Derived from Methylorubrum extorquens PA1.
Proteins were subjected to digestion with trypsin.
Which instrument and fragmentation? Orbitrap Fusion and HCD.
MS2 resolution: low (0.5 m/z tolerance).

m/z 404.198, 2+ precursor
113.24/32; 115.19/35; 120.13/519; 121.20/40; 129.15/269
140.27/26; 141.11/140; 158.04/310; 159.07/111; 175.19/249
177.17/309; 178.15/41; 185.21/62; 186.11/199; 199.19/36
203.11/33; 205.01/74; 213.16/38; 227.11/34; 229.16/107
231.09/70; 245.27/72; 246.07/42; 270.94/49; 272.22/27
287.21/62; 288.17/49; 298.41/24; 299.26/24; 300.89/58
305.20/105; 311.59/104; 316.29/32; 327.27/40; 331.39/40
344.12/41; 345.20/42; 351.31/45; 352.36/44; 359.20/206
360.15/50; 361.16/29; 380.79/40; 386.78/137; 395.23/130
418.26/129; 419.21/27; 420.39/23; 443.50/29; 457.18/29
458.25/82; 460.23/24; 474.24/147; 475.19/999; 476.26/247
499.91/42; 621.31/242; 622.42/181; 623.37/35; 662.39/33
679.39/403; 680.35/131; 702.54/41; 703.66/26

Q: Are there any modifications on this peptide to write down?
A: No, none to report.

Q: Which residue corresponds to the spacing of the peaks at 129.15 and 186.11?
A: Taking the difference yields 56.96, in agreement with glycine (G), residue mass 57.02.

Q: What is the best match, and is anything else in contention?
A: GAGFGGWR (0.99)

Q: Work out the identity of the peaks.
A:
immonium F: 120.13
b2: 129.15
a3: 158.04
y1: 175.19
b3: 186.11
a4: 305.20
parent-H2O++: 395.23
y3: 418.26
y4-NH3: 458.25
y4: 475.19
y4 isotope: 476.26
y6-NH3: 662.39
y6: 679.39
y6 isotope: 680.35

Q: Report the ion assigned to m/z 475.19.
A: m/z 475.19 is y4: the last 4 residues (GGWR), charge 1+.

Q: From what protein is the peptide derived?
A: Sulfur globule protein (TK0001_3629, A0A2N9ASA0), residues 94 to 101; number of other genes with the same peptide: 1.